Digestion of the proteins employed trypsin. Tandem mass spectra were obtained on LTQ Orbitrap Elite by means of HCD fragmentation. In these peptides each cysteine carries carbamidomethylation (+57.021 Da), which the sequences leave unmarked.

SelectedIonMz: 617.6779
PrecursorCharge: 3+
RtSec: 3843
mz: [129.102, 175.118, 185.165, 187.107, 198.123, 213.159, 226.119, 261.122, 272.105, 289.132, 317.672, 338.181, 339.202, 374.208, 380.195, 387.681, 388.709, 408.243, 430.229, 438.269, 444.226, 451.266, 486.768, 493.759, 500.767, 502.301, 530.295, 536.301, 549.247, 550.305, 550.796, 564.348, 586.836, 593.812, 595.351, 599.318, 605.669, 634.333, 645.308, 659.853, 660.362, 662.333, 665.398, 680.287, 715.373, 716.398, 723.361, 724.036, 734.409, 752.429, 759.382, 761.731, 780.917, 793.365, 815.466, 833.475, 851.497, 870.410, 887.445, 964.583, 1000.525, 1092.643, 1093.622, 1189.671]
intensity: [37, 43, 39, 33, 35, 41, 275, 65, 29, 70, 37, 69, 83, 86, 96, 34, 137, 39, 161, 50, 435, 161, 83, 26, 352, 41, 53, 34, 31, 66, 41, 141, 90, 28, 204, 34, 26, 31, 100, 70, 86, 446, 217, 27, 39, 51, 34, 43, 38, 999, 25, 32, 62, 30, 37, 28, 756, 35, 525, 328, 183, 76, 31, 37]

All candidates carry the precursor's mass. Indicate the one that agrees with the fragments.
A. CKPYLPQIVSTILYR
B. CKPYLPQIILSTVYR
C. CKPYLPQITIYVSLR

Selected: A, CKPYLPQIVSTILYR. Matching the b and y ions to the spectrum gives 21 for A, 16 for B and 15 for C.

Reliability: firm, 99%
Peak identities: 752.429 y6; 851.497 y7; 887.445 b7; 662.333 b5; 444.226 b7++; 500.767 b8++; 964.583 y8; 226.119 internal PQ; 665.398 y5; 595.351 y10++; 1000.525 b8; 451.266 y3; 564.348 y4; 645.308 b5-NH3; 380.195 b6++; 586.836 y10-NH3++; 374.208 internal PYL; 339.202 internal LPQ; 1092.643 y9; 289.132 b2; 338.181 y2; 550.305 b9++; 261.122 internal PY; 438.269 internal PQIV; 175.118 y1; 502.301 internal KPYL; 213.159 internal IV; 185.165 internal IV-CO; 734.409 y6-H2O; 198.123 internal PQ-CO; 870.410 b7-NH3; 599.318 internal PYLPQ; 187.107 internal VS; 549.247 b4; 634.333 a5; 272.105 b2-NH3; 593.812 b10++; 833.475 y7-H2O; 759.382 b6